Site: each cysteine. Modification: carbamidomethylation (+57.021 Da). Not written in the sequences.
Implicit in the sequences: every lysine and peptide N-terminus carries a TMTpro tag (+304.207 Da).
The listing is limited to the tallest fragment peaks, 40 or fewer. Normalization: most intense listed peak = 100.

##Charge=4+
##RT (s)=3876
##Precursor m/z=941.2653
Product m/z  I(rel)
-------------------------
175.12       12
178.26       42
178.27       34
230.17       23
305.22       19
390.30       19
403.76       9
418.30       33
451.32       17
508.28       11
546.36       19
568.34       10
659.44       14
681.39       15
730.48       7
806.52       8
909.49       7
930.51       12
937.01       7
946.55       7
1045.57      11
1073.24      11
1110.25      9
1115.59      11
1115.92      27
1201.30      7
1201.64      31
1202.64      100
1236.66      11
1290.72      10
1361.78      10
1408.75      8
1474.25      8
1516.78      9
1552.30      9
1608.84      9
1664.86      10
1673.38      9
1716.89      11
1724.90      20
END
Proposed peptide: IQIASESSGIPERPCVLTGTPESIEQAKR
Confidence: 90%
Calculated mass: 3761.0279 Da; Precursor mass error: +1.1 ppm; Matched intensity: 45%; Protein: Far upstream element (FUSE) binding protein 3 (Fubp3, Q3TIX6); Protein positions: 111-139; Order taken from the database: S5-E6, S7-I10, P11-R13, P14-T20, P21-E22, S23-E25, Q26-K28
Ions assigned: 175.12 [y1], 806.52 [y4], 403.76 [y4++], 568.34 [y7++], 1361.78 [y9], 681.39 [y9++], 1045.57 [y16++], 1236.66 [y19++], 1408.75 [y23++], 1516.78 [y25++], 1552.30 [y26++], 1608.84 [y27++], 1115.59 [y28+++], 418.30 [b1], 546.36 [b2], 659.44 [b3], 730.48 [b4], 946.55 [b6], 1290.72 [b10], 390.30 [a1], 937.01 [parent-NH3++++], 305.22 [whole tag], 1115.92 [y28+++ iso1]

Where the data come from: Source species: Mus musculus. Sample conditions: material: heart. Enzyme: trypsin. Setup: Orbitrap Fusion Lumos, HCD.